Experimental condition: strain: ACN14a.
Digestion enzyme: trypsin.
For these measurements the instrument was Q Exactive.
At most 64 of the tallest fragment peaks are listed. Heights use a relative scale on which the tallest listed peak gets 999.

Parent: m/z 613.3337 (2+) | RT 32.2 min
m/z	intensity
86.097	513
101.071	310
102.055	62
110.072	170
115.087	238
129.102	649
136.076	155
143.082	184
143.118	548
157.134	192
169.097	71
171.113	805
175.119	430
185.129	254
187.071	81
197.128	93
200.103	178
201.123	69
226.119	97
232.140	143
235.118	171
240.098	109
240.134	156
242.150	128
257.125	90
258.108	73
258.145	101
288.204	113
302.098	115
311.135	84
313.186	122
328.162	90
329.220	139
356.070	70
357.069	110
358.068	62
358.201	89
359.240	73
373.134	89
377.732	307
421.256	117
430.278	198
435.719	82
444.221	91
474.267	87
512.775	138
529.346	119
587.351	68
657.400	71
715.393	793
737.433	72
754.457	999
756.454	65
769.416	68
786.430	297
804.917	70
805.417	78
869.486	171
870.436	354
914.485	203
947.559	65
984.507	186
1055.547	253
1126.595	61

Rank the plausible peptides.
VAADDPQVAALR
Match probability: 90%

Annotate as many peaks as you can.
{"86.097": "L/I immonium", "101.071": "Q immonium", "115.087": "internal AA-CO", "143.082": "internal AA", "143.118": "a2", "171.113": "b2", "175.119": "y1", "187.071": "internal AD", "226.119": "internal PQ", "242.150": "b3", "258.108": "internal AAD", "288.204": "y2", "302.098": "internal ADD", "359.240": "y3", "373.134": "internal AADD", "377.732": "y7++", "430.278": "y4", "529.346": "y5", "657.400": "y6", "737.433": "y7-NH3", "754.457": "y7", "869.486": "y8", "984.507": "y9", "1055.547": "y10", "1126.595": "y11"}
Probable second peptide in the scan: IAQQAPAAGMLR, 2+, precursor 613.84. Ions: b2 185.129, b3 313.186, y7 715.393, y8 786.430, y9 914.485